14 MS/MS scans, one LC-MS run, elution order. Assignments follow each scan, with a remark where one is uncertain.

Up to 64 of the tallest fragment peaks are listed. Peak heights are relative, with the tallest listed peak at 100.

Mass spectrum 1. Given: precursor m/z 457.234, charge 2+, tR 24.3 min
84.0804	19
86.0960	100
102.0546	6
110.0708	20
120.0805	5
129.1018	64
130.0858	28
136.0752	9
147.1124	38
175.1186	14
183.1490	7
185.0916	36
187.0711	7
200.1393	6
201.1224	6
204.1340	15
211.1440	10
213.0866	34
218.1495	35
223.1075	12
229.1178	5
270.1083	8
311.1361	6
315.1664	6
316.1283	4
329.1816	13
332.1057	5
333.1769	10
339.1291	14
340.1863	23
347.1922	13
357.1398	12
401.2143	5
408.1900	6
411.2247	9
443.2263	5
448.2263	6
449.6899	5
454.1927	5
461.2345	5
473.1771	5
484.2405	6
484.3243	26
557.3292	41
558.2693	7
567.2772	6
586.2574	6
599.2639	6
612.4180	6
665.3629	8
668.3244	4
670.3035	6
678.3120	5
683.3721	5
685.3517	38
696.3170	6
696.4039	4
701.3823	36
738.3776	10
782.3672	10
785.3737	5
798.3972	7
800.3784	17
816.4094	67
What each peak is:
imm K-NH3	84.0804
imm L/I	86.0960
imm E	102.0546
y1-H2O+	129.1018
y1-NH3+	130.0858
y1+	147.1124
internal-PL-CO	183.1490
a2+	185.0916
y2-H2O+	200.1393
y2-NH3+	201.1224
internal-PL	211.1440
b2+	213.0866
y2+	218.1495
b3+	270.1083
y3-H2O+	329.1816
b4-H2O+	339.1291
internal-PLE	340.1863
y3+	347.1922
b4+	357.1398
internal-PLEA	411.2247
prec-H2O++	448.2263
b5+	454.1927
y5+	557.3292
b6+	567.2772
a7+	668.3244
b7-H2O+	678.3120
y7-H2O+	683.3721
b7+	696.3170
y7+	701.3823
y8-H2O+	798.3972
y8+	816.4094
Proposed sequence: PDGSPLEAK
Confidence in the match: 0.99
Mods: none
Calculated mass: 912.4553 Da
Specificity: one end was not made by the enzyme
Residues whose order the peaks leave open: none

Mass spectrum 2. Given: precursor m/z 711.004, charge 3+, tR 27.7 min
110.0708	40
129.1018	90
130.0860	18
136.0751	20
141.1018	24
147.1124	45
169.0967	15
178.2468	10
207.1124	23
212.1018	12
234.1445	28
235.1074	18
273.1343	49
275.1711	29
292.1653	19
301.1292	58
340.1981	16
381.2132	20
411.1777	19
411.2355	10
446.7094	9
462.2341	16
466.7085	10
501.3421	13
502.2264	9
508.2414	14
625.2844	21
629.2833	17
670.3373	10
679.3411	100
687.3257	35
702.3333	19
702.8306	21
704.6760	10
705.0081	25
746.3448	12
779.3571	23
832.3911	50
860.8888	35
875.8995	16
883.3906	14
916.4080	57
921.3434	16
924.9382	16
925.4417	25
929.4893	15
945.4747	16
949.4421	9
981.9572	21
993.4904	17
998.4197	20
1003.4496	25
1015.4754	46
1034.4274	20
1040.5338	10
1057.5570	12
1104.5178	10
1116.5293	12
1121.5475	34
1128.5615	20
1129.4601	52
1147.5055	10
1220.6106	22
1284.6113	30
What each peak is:
y1-H2O+	129.1018
y1-NH3+	130.0860
imm Y	136.0751
a2+	141.1018
y1+	147.1124
b2+	169.0967
y2+	234.1445
internal-PNK	340.1981
y3+	381.2132
b4+	411.2355
b9++	502.2264
y8++	508.2414
y5+	625.2844
y17+++	687.3257
b7+	746.3448
y13++	779.3571
y14++	860.8888
b15++	875.8995
y7+	916.4080
y15++	924.9382
y15++ isotope	925.4417
b16++	949.4421
y16++	981.9572
b9+	1003.4496
y8+	1015.4754
b10+	1116.5293
y9+	1128.5615
Proposed sequence: APNKYGDEQLVM[+31.9898]KEDFSK
Confidence in the match: 0.90
Mods: dioxidation on M12
Calculated mass: 2129.9939 Da
Residues whose order the peaks leave open: G6-D7, E8-Q9, M12-K13, E14-D15

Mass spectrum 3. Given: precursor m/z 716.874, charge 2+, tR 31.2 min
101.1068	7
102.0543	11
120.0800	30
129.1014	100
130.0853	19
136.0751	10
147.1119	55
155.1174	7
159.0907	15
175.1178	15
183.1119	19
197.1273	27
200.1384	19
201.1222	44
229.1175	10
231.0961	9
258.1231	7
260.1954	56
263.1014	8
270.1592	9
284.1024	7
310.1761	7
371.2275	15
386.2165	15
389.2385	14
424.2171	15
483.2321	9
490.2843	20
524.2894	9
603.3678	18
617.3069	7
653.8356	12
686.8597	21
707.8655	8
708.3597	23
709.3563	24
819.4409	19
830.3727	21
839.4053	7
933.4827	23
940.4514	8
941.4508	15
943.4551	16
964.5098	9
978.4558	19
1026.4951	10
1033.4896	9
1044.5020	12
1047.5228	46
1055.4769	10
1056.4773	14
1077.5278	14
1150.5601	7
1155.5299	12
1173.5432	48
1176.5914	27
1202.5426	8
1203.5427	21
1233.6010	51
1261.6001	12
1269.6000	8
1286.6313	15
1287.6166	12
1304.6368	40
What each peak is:
a1+	101.1068
imm E	102.0543
y1-H2O+	129.1014
y1-NH3+	130.0853
y1+	147.1119
imm W	159.0907
b2-NH3+	183.1119
b2+	200.1384
internal-DL-CO	201.1222
internal-DL	229.1175
internal-TE	231.0961
internal-AW	258.1231
y2+	260.1954
y3-H2O+	371.2275
b3+	386.2165
y3+	389.2385
b4-NH3+	483.2321
y4+	490.2843
y5+	603.3678
y10++	617.3069
prec-H2O++	707.8655
prec-NH3++	708.3597
y7+	819.4409
b7+	830.3727
y8+	933.4827
b8+	943.4551
b9-H2O+	1026.4951
b9+	1044.5020
y9+	1047.5228
b10-H2O+	1155.5299
b10+	1173.5432
y10+	1233.6010
b11-NH3+	1269.6000
b11+	1286.6313
y11-NH3+	1287.6166
y11+	1304.6368
Proposed sequence: KAWNNTDLTELK
Confidence in the match: 0.99
Mods: none
Calculated mass: 1431.7358 Da
Specificity: one end was not made by the enzyme
Residues whose order the peaks leave open: T6-D7

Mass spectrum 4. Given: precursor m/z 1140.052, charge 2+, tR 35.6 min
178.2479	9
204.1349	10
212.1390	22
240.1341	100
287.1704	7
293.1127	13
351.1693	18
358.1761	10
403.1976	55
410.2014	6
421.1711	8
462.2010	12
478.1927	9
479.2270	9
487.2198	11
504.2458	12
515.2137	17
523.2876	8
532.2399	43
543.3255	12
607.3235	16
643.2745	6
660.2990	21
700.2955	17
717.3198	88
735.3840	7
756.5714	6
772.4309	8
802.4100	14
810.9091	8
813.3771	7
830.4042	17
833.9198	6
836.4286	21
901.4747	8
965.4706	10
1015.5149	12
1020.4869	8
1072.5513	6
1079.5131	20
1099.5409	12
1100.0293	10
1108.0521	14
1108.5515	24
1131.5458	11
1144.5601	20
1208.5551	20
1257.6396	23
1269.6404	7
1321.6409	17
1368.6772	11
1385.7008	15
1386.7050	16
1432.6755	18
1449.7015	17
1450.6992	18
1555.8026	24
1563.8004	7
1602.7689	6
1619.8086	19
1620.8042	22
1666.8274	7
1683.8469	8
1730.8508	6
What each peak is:
y2+	204.1349
a2+	212.1390
b2+	240.1341
y3-CH4SO+	287.1704
internal-YE	293.1127
y3+	351.1693
b3+	403.1976
internal-YEQ	421.1711
y4-NH3+	462.2010
internal-YEQG	478.1927
y4+	479.2270
a4+	504.2458
b4-NH3+	515.2137
b4+	532.2399
y5-CH4SO+	543.3255
y5+	607.3235
b5-NH3+	643.2745
b5+	660.2990
b6-NH3+	700.2955
b6+	717.3198
y6+	735.3840
y7-CH4SO+	772.4309
a7+	802.4100
b7-NH3+	813.3771
b7+	830.4042
y7+	836.4286
y8-CH4SO+	901.4747
y8+	965.4706
y9-CH4SO+	1015.5149
y17++	1020.4869
y9+	1079.5131
prec-CH4SO++	1108.0521
prec-CH4SO++ isotope	1108.5515
prec-NH3++	1131.5458
y10-CH4SO+	1144.5601
y10+	1208.5551
y11-CH4SO+	1257.6396
y11+	1321.6409
y12-CH4SO+	1385.7008
y12-CH4SO+ isotope	1386.7050
y12-NH3+	1432.6755
y12+	1449.7015
y12+ isotope	1450.6992
y14-CH4SO+	1555.8026
y14-NH3+	1602.7689
y14+	1619.8086
y14+ isotope	1620.8042
y15-NH3+	1730.8508
Proposed sequence: [+26.0157]-VNYEQGIQLENETQKQM[+15.9949]GK
Confidence in the match: 0.90
Mods: an acetaldehyde adduct on the N-terminus and oxidation on M17
Calculated mass: 2278.0900 Da
Residues whose order the peaks leave open: V1-N2, G18-K19

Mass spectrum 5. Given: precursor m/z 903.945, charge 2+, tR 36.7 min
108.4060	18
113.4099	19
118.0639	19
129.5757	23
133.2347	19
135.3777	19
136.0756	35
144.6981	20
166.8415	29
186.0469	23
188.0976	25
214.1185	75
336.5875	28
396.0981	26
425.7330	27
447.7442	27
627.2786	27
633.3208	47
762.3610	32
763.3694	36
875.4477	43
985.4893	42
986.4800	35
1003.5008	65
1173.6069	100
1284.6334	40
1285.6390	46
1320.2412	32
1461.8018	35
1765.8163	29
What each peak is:
imm Y	136.0756
b2+	214.1185
y5+	633.3208
y6+	762.3610
y7+	875.4477
y8-H2O+	985.4893
y8-NH3+	986.4800
y8+	1003.5008
y10+	1173.6069
y11-NH3+	1284.6334
y11-NH3+ isotope	1285.6390
Proposed sequence: VNYEQGIQLENE[+14.0157]TQK
Confidence in the match: 0.40

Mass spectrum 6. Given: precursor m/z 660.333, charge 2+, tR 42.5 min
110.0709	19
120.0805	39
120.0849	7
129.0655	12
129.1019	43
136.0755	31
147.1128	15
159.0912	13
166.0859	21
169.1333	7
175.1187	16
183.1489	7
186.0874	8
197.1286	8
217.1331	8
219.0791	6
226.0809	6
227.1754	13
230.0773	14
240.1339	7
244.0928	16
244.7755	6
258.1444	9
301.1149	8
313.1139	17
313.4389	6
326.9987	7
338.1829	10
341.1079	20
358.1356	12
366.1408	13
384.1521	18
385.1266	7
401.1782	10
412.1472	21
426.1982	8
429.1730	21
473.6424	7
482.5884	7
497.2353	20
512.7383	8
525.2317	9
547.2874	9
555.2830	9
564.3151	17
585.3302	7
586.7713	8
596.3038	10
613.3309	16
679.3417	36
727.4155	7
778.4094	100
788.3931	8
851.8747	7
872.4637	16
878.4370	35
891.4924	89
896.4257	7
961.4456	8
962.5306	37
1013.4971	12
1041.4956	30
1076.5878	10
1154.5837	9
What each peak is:
imm F	120.0805
b2+	129.0655
y1+	166.0859
internal-NA	186.0874
b3-H2O+	226.0809
internal-DN	230.0773
b3+	244.0928
internal-DNA	301.1149
b4-NH3+	341.1079
b4+	358.1356
a5+	401.1782
b5-NH3+	412.1472
b5+	429.1730
b10-NH3++	512.7383
b6-NH3+	525.2317
y4-NH3+	547.2874
y4+	564.3151
y10++	596.3038
y5+	679.3417
y6+	778.4094
y7+	891.4924
y8+	962.5306
a10+	1013.4971
b10+	1041.4956
b11+	1154.5837
Proposed sequence: AGDNALVDREIF
Confidence in the match: 0.99
Mods: none
Calculated mass: 1318.6517 Da
Specificity: one end was not made by the enzyme
Residues whose order the peaks leave open: A1-G2, R9-E10

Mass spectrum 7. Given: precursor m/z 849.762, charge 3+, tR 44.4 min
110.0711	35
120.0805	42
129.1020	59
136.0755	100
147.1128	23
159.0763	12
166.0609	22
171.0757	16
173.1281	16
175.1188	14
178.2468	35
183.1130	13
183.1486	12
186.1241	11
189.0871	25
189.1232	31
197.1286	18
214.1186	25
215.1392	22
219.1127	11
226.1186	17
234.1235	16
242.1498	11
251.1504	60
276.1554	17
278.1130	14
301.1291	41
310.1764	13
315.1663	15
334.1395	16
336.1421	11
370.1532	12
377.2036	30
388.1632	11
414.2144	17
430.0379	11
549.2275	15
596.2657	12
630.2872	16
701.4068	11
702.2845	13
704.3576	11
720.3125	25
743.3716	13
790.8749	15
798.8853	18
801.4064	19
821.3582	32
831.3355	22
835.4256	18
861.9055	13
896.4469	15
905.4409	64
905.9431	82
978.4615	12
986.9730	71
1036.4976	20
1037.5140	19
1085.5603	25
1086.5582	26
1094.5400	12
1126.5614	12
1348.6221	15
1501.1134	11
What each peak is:
imm H	110.0711
imm Y	136.0755
y2+	189.1232
b2+	251.1504
y3+	276.1554
internal-HYS-H2O	370.1532
y4+	377.2036
internal-HYS	388.1632
b3+	414.2144
b5+	630.2872
b6+	743.3716
b14++	798.8853
y8-NH3+	835.4256
b16++	905.4409
b16++ isotope	905.9431
b17-NH3++	978.4615
b17++	986.9730
b18++	1036.4976
b9+	1085.5603
b9+ isotope	1086.5582
Proposed sequence: IHYSEIKVDPQNDGVNYVVTSGL
Confidence in the match: 0.99
Mods: none
Calculated mass: 2546.2653 Da
Specificity: one end was not made by the enzyme
Residues whose order the peaks leave open: I1-H2, S4-E5, K7-D9, P10-G14, V15-N16, G22-L23

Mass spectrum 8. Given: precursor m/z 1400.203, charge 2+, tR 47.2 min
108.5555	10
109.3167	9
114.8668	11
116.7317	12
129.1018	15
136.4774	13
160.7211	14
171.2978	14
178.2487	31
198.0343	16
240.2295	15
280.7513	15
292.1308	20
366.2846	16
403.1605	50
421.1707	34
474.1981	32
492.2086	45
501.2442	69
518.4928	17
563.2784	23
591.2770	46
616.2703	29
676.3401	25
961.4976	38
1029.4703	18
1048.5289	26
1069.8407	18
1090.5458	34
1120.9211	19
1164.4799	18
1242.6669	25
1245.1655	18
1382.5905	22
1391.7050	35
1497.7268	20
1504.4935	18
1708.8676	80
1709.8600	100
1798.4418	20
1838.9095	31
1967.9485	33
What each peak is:
b3-H2O+	403.1605
b3+	421.1707
b4-H2O+	474.1981
b4+	492.2086
y3+	501.2442
a5+	563.2784
b5+	591.2770
y4+	616.2703
b8+	961.4976
b9+	1090.5458
y15+	1708.8676
y15+ isotope	1709.8600
Proposed sequence: EYQAVLKEEPNNAAAQLSLLDYYR via the M+1 peak
Confidence in the match: 0.55
Other possibilities: EYQAVLKEEPN[+0.9840]NAAAQLSLLDYYR (0.15); EYQAVLKEEPNN[+0.9840]AAAQLSLLDYYR (0.10); EYQAVLKEEPNNAAAQ[+0.9840]LSLLDYYR (0.05)
The extra dalton could be deamidation or an isotope peak.

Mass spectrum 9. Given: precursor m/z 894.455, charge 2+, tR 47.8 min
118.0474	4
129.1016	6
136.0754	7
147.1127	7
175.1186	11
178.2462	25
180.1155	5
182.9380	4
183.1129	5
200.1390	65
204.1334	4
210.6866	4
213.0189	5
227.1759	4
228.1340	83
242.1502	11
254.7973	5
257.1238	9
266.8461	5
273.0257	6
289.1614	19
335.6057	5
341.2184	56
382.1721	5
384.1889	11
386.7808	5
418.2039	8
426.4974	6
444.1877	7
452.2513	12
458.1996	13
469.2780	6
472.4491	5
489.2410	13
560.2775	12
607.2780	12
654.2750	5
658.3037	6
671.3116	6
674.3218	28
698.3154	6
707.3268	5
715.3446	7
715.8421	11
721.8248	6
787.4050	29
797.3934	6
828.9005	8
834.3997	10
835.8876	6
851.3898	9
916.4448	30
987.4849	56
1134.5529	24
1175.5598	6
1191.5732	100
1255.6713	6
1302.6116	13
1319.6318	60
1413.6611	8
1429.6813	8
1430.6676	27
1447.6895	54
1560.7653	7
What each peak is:
y1+	175.1186
a2+	200.1390
internal-LI	227.1759
b2+	228.1340
internal-IQ	242.1502
internal-QQ	257.1238
y2+	289.1614
b3+	341.2184
y3+	418.2039
b4-NH3+	452.2513
b4+	469.2780
y4+	489.2410
y5+	560.2775
y6+	674.3218
y13-H2O++	715.3446
y13-NH3++	715.8421
y7+	787.4050
y8+	916.4448
y9+	987.4849
y10+	1134.5529
y11+	1191.5732
y12-NH3+	1302.6116
y12+	1319.6318
y13-H2O+	1429.6813
y13-NH3+	1430.6676
y13+	1447.6895
y14+	1560.7653
Proposed sequence: NLIQQGFAEINAAENR
Confidence in the match: 0.99
Mods: none
Calculated mass: 1786.8962 Da
Source protein: Lipoprotein (CTI16_02160, A0A0T7AN79)
Protein positions: 53-68
Organism: Prevotella intermedia
Specificity: one end was not made by the enzyme
Residues whose order the peaks leave open: N1-L2

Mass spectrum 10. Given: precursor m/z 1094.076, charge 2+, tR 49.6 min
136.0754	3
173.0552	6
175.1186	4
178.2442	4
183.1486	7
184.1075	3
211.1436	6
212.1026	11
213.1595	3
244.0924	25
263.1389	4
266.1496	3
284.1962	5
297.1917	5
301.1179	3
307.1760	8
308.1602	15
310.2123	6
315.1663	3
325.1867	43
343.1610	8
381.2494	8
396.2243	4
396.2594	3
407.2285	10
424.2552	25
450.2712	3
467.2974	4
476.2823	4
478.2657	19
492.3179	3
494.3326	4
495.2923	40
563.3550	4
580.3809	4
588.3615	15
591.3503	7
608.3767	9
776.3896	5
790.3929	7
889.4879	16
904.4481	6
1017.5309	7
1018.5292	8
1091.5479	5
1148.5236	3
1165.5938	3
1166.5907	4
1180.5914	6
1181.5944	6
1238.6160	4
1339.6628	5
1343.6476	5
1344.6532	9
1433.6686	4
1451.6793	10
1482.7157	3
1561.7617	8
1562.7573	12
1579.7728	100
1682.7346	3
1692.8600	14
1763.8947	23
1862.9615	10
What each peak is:
internal-PI-CO	183.1486
a2+	184.1075
internal-PI	211.1436
b2+	212.1026
internal-IV	213.1595
internal-IVA	284.1962
a3+	297.1917
b3-H2O+	307.1760
b3-NH3+	308.1602
internal-PIV	310.2123
b3+	325.1867
internal-PIVA	381.2494
a4+	396.2594
b4-NH3+	407.2285
b4+	424.2552
a5+	467.2974
b5-NH3+	478.2657
internal-PIVAL	494.3326
b5+	495.2923
a6+	580.3809
y4+	588.3615
b6-NH3+	591.3503
b6+	608.3767
y13++	790.3929
y7+	889.4879
y9+	1091.5479
y10+	1238.6160
y11+	1339.6628
y12+	1482.7157
y13-H2O+	1561.7617
y13-NH3+	1562.7573
y13+	1579.7728
y14+	1692.8600
y15+	1763.8947
y16+	1862.9615
Proposed sequence: NPIVALPE[+14.0157]TFSDVSDRWVK
Confidence in the match: 0.90
Mods: methylation on E8
Calculated mass: 2186.1372 Da
Residues whose order the peaks leave open: N1-P2, S11-D12, V13-D15, R16-K19

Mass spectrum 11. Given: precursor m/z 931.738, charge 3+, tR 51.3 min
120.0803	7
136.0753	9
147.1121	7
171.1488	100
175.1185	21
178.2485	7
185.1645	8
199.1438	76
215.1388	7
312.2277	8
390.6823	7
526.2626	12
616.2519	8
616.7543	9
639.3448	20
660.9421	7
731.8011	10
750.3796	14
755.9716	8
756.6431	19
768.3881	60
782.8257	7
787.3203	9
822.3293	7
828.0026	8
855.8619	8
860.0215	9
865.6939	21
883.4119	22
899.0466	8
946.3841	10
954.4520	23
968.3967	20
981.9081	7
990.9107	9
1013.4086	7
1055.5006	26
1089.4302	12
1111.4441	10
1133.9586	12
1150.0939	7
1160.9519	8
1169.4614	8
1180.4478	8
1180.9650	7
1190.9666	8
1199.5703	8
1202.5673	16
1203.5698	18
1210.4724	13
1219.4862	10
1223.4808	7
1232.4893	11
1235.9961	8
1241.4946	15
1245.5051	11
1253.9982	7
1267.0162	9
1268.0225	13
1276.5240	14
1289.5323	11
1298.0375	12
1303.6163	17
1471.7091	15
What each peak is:
imm F	120.0803
imm Y	136.0753
a2+	171.1488
y1+	175.1185
b2+	199.1438
internal-LT	215.1388
b3+	312.2277
y4+	526.2626
y5+	639.3448
y6-H2O+	750.3796
y6+	768.3881
y21+++	828.0026
y22+++	865.6939
y7+	883.4119
y8+	954.4520
y9+	1055.5006
y20++	1190.9666
y10+	1202.5673
y10+ isotope	1203.5698
y21-H2O++	1232.4893
y21++	1241.4946
y22-NH3++	1289.5323
y22++	1298.0375
y11+	1303.6163
y13+	1471.7091
Proposed sequence: VVLTDGNDFYC[+57.0215]PATFTADEISYTR and a calcium ion in place of two protons (+37.947 Da), position not fixed by the fragments
Confidence in the match: 0.90

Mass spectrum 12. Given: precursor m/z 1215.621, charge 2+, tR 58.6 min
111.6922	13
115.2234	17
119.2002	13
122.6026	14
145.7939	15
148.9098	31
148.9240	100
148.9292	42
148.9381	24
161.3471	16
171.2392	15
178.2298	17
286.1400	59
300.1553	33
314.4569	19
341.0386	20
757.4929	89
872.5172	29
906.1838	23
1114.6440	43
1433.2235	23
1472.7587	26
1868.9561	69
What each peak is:
b3+	286.1400
internal-DAL	300.1553
y7+	757.4929
y8+	872.5172
y10+	1114.6440
y13+	1472.7587
y17+	1868.9561
Proposed sequence: VDALYPADIDNEELN[+0.9840]ALLTAIR
Confidence in the match: 0.90
Mods: deamidation on N15
Calculated mass: 2429.2326 Da
Residues whose order the peaks leave open: V1-A3, L4-Y5, P6-I9, D10-E12, E13-L14, A16-R22

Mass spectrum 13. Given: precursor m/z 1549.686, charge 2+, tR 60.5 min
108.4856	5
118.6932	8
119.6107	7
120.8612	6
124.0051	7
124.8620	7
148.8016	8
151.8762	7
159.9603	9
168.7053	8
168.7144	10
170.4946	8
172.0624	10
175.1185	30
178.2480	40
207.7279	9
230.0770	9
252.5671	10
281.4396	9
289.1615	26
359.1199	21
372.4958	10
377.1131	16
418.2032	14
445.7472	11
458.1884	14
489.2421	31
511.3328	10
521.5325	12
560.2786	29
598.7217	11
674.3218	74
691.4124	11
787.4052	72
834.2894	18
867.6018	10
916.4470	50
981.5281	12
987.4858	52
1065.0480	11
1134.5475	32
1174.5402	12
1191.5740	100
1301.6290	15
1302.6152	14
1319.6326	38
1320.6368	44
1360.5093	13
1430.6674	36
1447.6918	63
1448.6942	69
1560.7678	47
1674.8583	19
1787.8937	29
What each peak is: no assignments
Proposed sequence: unassigned

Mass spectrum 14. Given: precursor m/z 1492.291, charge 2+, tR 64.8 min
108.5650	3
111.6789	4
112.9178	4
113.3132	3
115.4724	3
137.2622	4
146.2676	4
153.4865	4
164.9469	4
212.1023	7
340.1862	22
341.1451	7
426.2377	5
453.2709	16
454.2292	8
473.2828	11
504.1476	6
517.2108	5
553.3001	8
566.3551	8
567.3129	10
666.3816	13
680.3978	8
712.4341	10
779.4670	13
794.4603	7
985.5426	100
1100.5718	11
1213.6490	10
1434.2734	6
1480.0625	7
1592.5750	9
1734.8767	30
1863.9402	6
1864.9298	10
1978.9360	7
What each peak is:
internal-NP	212.1023
internal-PEI	340.1862
internal-NPE	341.1451
internal-PEIL	453.2709
internal-NPEI	454.2292
y4+	473.2828
b5+	553.3001
internal-PEILI	566.3551
b6+	666.3816
b7+	779.4670
y9+	985.5426
y10+	1100.5718
y11+	1213.6490
y15+	1734.8767
y16+	1863.9402
y16+ isotope	1864.9298
y17+	1978.9360
Proposed sequence: IVNPEILILDEPFNYLDPSSQINIAR
Confidence in the match: 0.90
Mods: none
Calculated mass: 2982.5702 Da
Specificity: one end was not made by the enzyme
Residues whose order the peaks leave open: I1-E5, P12-Y15, P18-I22, N23-R26

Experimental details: The analysed material came from Prevotella intermedia ATCC 25611 = DSM 20706. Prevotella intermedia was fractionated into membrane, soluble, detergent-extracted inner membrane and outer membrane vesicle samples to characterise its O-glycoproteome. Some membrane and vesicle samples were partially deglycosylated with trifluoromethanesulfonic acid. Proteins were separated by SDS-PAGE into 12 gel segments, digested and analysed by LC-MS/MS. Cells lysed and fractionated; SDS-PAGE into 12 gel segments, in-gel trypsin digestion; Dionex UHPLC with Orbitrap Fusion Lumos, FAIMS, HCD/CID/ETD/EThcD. Recorded for this sample: strain: ATCC 25611. Digestion protease: trypsin. The mass spectrometer was Orbitrap Fusion Lumos.